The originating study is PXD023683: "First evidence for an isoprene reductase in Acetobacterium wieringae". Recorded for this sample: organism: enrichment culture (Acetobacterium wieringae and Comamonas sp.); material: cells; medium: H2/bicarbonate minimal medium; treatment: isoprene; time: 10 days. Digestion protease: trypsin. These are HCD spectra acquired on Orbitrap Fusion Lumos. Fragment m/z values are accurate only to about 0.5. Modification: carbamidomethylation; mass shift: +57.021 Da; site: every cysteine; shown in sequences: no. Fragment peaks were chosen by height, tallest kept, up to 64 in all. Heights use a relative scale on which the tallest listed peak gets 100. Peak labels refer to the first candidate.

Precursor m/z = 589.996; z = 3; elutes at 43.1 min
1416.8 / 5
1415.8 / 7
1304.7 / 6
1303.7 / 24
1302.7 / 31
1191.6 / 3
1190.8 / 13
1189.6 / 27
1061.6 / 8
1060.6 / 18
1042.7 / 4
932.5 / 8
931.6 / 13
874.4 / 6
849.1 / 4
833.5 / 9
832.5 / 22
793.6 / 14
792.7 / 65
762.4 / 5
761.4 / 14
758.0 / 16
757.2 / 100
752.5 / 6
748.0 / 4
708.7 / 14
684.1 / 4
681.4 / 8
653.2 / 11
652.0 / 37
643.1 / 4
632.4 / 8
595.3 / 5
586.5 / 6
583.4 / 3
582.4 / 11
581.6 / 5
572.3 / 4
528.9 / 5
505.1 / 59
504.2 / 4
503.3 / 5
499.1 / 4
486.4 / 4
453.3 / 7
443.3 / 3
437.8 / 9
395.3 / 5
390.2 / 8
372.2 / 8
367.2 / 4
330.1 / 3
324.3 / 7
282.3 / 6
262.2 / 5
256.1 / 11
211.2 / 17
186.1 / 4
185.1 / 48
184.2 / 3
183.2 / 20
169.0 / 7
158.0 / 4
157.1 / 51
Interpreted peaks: 262.2 -> y2+ +DK, 390.2 -> y3+ +K, 503.3 -> y4+ +L, 632.4 -> y5+ +E, 761.4 -> y6+ +E, 832.5 -> y7+ +A, 931.6 -> y8+ +V, 1060.6 -> y9+ +E, 1189.6 -> y10+ +E, 595.3 -> y10++, 1302.7 -> y11+ +L, 652.0 -> y11++, 1415.8 -> y12+ +I, 708.7 -> y12++, 757.2 -> y13++ +P, 505.1 -> y13+++, 792.7 -> y14++ +A, 849.1 -> y15++ +L, 185.1 -> b2+ +AL, 256.1 -> b3+ +A, 372.2 -> y3-H2O+, 486.4 -> y4-NH3+, 1042.7 -> y9-H2O+, 748.0 -> y13-H2O++, 157.1 -> a2+, 762.4 -> y6+ iso1, 833.5 -> y7+ iso1, 932.5 -> y8+ iso1, 1061.6 -> y9+ iso1, 1190.8 -> y10+ iso1, 1303.7 -> y11+ iso1, 1416.8 -> y12+ iso1
Candidates, best first:
* ALAPILEEVAEELKDK (confidence 99%)
Modifications: none | Chemical formula: C79H134N18O27 | Bond coverage: 14 of 15 | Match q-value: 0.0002 | Measured neutral mass: 1766.966 Da | Order not fixed by the main ion series: D15-K16